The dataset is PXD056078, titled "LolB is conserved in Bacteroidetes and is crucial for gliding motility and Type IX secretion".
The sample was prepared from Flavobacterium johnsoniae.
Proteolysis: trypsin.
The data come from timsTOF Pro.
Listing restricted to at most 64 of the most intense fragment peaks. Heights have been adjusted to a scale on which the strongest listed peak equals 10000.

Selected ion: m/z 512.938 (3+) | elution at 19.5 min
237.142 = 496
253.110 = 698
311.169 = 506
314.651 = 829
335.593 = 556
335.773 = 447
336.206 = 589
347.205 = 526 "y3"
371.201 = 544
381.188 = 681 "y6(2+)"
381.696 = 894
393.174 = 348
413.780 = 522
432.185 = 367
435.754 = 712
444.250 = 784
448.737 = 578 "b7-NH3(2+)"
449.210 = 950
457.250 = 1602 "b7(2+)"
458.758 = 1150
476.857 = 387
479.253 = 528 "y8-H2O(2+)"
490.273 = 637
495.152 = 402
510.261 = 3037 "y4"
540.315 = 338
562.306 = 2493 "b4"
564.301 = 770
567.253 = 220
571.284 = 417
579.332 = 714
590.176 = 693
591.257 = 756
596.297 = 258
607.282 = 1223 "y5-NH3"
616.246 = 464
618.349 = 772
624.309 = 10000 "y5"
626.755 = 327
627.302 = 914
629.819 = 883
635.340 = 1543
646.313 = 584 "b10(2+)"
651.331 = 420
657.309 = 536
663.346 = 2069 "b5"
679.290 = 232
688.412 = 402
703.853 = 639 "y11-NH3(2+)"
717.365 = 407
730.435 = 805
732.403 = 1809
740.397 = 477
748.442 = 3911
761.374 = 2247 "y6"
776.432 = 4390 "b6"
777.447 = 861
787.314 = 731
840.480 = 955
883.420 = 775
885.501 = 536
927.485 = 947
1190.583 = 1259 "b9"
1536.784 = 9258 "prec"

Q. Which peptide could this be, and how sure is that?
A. LRYETLHNYTAR
Confidence in the match: 99%

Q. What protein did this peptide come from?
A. Type III pantothenate kinase (coaX, A5FK26), residues 144 to 155.

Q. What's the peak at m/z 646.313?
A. That's b10(2+) at m/z 646.313, in other words the first 10 residues (LRYETLHNYT), charge 2+.